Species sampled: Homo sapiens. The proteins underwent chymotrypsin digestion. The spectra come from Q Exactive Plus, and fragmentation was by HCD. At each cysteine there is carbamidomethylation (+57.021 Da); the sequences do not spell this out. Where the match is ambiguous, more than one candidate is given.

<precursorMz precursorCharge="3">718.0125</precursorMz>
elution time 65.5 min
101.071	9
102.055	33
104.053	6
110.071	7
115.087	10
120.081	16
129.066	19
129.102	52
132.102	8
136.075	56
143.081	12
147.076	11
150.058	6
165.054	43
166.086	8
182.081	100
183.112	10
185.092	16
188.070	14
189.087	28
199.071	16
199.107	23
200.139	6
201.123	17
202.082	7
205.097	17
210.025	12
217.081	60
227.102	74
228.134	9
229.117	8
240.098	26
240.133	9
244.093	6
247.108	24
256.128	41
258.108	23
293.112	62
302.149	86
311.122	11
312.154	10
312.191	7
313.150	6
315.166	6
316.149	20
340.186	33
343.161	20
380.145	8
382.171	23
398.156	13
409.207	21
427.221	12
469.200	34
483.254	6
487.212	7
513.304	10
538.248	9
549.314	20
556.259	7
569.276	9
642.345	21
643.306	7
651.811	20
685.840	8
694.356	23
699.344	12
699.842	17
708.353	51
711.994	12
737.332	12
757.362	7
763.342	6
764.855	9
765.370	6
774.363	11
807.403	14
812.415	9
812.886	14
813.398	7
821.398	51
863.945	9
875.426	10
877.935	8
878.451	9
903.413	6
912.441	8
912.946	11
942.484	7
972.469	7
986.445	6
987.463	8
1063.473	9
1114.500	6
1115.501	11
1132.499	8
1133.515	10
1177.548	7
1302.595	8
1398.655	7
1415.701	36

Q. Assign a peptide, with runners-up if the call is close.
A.
* AAEKLEKSDESNLPEISEY (prob. 99%)

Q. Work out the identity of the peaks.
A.
102.055 imm. E
115.087 a2
136.075 imm. Y
143.081 b2
182.081 y1
293.112 y2-H2O
311.122 y2
315.166 int SNL
340.186 int LPE
380.145 y3-H2O
398.156 y3
427.221 int PEIS
513.304 b5
556.259 int PEISE
642.345 b6
651.811 b12++
699.344 b13-H2O++
699.842 b13-NH3++
708.353 b13++
737.332 y6
812.886 b15-NH3++
821.398 b15++
877.935 b16++
912.946 b17-NH3++
1415.701 b13

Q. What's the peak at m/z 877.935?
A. The peak at m/z 877.935 is assigned to b16++, which represents the first 16 residues (AAEKLEKSDESNLPEI), charge 2+.

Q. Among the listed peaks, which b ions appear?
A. b2, b5, b6, b12, b13, b15 and b16.

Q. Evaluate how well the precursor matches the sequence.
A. The error is -2.9 ppm relative to the theoretical m/z of 718.0146.

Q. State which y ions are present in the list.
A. y1, y2, y3 and y6.